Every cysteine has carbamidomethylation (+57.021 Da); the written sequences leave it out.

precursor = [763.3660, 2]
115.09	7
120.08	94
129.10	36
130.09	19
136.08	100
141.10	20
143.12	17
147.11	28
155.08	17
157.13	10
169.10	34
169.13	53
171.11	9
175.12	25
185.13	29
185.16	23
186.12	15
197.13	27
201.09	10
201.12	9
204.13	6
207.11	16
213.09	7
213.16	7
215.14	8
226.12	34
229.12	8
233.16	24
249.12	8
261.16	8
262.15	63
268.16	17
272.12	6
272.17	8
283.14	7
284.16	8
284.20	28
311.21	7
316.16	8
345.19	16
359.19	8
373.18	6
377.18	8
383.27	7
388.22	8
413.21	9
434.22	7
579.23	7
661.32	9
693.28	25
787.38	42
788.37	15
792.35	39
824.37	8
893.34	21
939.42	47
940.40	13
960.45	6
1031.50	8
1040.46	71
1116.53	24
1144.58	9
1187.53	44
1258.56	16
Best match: IGPAFTFVNSDDSR (0.99)
Modifications: none
Elemental formula: C67H100N18O23
Calculated monoisotopic mass: 1524.7209 Da
Precursor mass error: -2.2 ppm
Bonds covered: 11 of 13
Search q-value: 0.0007
Measured neutral mass: 1524.717 Da
Stretches of unproven order: I1-G2, S10-D11
Fragment annotation: 175.12 is y1; 262.15 is y2; 377.18 is y3; 579.23 is y5; 693.28 is y6; 792.35 is y7; 939.42 is y8; 1040.46 is y9; 1187.53 is y10; 1258.56 is y11; 171.11 is b2; 268.16 is b3; 143.12 is a2; 226.12 is int GPA; 316.16 is int PAF; 373.18 is int GPAF; 120.08 is imm. F

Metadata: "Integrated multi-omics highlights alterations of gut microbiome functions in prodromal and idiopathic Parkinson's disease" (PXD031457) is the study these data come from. Sample conditions: organism: human gut metagenome; material: feces. Proteins were subjected to digestion with trypsin. Measured on Q Exactive HF.